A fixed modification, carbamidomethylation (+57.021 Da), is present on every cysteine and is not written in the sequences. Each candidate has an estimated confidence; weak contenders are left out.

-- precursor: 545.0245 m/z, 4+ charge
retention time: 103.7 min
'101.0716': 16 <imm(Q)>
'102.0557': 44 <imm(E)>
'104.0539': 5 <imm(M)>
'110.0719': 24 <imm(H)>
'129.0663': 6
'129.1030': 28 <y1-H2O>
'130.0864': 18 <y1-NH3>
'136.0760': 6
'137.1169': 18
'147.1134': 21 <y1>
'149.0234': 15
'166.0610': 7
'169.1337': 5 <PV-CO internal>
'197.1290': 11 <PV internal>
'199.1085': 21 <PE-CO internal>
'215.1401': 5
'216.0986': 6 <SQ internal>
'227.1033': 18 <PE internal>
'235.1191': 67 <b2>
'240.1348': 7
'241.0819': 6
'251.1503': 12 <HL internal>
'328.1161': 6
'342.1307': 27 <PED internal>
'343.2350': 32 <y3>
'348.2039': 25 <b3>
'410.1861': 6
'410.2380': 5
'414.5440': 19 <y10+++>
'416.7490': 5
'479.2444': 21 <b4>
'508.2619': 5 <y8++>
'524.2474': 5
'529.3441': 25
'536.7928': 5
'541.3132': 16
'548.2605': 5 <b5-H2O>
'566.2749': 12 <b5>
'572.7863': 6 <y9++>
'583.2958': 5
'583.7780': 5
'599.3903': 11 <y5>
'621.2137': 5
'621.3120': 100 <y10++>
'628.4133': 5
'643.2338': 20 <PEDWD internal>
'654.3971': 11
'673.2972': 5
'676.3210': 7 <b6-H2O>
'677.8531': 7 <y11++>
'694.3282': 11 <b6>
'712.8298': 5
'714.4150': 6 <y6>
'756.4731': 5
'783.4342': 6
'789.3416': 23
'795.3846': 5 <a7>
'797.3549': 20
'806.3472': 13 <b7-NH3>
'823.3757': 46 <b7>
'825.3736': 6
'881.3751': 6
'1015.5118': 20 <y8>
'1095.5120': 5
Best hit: PHLMSQELPEDWDKQPVK [99%]
PTMs: none
Chemical formula: C97H149N25O30S
Intensity explained: 73%
Bonds covered: 13 of 17
Protein: Protein disulfide-isomerase (P4HB, P07237)
Residues: 353-370
Taxon: Homo sapiens
Order not shown by the fragments: P1-H2, D11-W12, K14-Q15, P16-V17

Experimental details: The biological source of the sample is Homo sapiens. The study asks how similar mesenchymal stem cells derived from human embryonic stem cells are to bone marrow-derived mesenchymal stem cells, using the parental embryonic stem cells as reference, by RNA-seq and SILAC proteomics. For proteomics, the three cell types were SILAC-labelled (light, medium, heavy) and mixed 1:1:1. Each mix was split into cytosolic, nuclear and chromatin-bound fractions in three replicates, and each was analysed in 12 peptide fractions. The sample: material: cultured cells; method: SILAC triplex (light, medium, heavy), Q Exactive HCD DDA; mixed cell types: embryonic stem cells, embryonic stem cell-derived MSC, bone marrow-derived MSC; extract: cytosolic protein fraction; fraction: 3. Digestion enzyme: trypsin. The experiment used HCD for fragmentation.